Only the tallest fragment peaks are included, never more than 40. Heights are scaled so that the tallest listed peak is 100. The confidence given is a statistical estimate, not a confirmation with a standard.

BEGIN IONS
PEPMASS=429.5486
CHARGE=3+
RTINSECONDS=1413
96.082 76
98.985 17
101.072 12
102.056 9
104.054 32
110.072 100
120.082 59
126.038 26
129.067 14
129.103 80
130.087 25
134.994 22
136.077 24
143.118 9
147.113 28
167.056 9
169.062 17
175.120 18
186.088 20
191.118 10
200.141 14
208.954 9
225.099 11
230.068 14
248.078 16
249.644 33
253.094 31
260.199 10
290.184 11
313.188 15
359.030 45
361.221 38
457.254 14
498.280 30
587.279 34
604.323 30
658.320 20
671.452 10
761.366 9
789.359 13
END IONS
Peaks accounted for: 290.184 = y(2), 361.221 = y(3), 498.280 = y(4), 249.644 = y(4)(2+), 587.279 = b(5), 658.320 = b(6), 789.359 = b(7), 761.366 = a(7), 102.056 = imm. E, 104.054 = imm. M, 110.072 = imm. H
Best hit: SRVEDAMHATR(me)
Confidence: tentative
Next best: n/a

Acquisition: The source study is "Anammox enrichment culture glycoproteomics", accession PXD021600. Organisms in this study: Candidatus Kuenenia stuttgartensis and Candidatus Brocadia sapporoensis. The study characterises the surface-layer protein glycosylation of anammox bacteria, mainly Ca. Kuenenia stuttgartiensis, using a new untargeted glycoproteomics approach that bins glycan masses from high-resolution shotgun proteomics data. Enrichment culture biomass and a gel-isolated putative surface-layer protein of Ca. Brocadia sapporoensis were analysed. The sample: material: enrichment culture biomass. Digested with trypsin. Recorded with HCD fragmentation (instrument: Q Exactive).